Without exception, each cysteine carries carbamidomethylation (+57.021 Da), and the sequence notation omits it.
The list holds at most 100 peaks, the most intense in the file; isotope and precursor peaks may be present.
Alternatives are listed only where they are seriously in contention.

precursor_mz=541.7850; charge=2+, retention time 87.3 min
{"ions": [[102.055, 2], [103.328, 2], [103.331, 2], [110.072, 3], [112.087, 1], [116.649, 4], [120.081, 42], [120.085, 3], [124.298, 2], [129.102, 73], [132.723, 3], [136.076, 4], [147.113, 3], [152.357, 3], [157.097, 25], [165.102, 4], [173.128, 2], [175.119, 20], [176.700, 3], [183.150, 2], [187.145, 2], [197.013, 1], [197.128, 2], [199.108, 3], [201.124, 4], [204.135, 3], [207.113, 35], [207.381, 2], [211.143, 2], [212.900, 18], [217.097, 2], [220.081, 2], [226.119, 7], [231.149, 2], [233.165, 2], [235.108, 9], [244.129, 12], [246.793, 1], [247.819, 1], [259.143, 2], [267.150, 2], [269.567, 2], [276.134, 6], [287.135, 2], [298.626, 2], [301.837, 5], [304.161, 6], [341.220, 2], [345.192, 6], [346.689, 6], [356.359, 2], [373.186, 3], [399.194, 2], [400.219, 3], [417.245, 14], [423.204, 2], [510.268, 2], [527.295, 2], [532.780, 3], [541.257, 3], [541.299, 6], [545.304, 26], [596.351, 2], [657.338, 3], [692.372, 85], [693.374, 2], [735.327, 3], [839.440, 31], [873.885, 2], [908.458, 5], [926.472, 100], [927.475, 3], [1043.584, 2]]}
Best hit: GVSFFQLER
Assignment confidence: confident, 99%
Modifications: none | Explained intensity: 80% | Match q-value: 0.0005 | From protein: Peroxidasin-like (PXDN, A0A2B4RST0) | Taxon: Stylophora pistillata | Measured neutral mass: 1081.555 Da | Order not fixed by the main ion series: G1-V2
Explained peaks:
175.12  y1
304.16  y2
417.25  y3
545.30  y4
692.37  y5
346.69  y5²⁺
839.44  y6
926.47  y7
157.10  b2
244.13  b3
908.46  b8
287.14  y2-NH3
400.22  y3-NH3
527.30  y4-H2O
226.12  b3-H2O
373.19  b4-H2O
129.10  a2
532.78  p-H2O²⁺
207.11  internal SF-CO
217.10  internal SF-H2O
235.11  internal SF
276.13  internal FQ
423.20  internal FFQ
102.06  Imm-E
112.09  Imm-R-NH3
120.08  Imm-F
693.37  y5 M+1
927.48  y7 M+1

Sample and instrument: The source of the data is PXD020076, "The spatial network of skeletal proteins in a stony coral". Sample source (organism): Stylophora pistillata. Sample details: material: skeleton (cleaned skeletal powder); treatment: BS3 cross-linking; extract: EDTA-soluble skeletal organic matrix. Protein digestion was performed with trypsin. MS used: Q Exactive HF.